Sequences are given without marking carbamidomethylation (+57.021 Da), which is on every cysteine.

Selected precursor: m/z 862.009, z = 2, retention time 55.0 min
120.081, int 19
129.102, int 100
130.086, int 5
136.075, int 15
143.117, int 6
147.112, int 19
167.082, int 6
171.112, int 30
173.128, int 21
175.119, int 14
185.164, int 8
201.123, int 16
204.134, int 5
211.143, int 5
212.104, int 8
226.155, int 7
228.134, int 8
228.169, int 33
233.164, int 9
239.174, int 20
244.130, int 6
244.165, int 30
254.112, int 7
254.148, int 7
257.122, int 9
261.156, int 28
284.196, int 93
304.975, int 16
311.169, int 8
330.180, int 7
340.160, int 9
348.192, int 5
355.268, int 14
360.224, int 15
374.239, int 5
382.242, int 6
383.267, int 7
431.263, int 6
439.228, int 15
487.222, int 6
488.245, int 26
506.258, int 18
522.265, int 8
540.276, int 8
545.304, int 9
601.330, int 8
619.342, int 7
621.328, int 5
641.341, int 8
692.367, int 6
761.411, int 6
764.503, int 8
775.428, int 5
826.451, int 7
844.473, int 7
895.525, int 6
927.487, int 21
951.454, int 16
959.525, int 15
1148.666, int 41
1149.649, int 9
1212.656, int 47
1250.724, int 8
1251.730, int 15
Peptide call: VAIVKPGVPM(+15.99)EIVLNK
Match confidence: firm, 99%
Not ruled out: -
Calculated mass: 1722.0114 Da
Explained intensity: 48%
Species: Mus musculus
Observed mass: 1722.003 Da
Ion assignments: [(129.102, "y(1)-H2O"), (284.196, "b(3)"), (1212.656, "y(11)"), (1148.666, "y(11)-CH4SO"), (171.112, "b(2)"), (261.156, "y(2)"), (147.112, "y(1)"), (959.525, "y(8)"), (355.268, "a(4)"), (1250.724, "b(12)"), (764.503, "b(8)"), (383.267, "b(4)"), (844.473, "y(7)-H2O"), (254.148, "int. PGV"), (895.525, "y(8)-CH4SO"), (487.222, "int. PM(+15.99)EI"), (382.242, "int. VKPG"), (244.130, "y(2)-NH3"), (143.117, "a(2)"), (374.239, "y(3)"), (130.086, "y(1)-NH3")]

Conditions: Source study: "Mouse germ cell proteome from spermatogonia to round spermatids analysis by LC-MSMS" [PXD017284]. This sample is of Mus musculus origin. Recorded for this sample: material: male germ cells; fraction: fraction 5. The protease here was trypsin. The peptide ions were fragmented by HCD; the mass spectrometer was Q Exactive HF.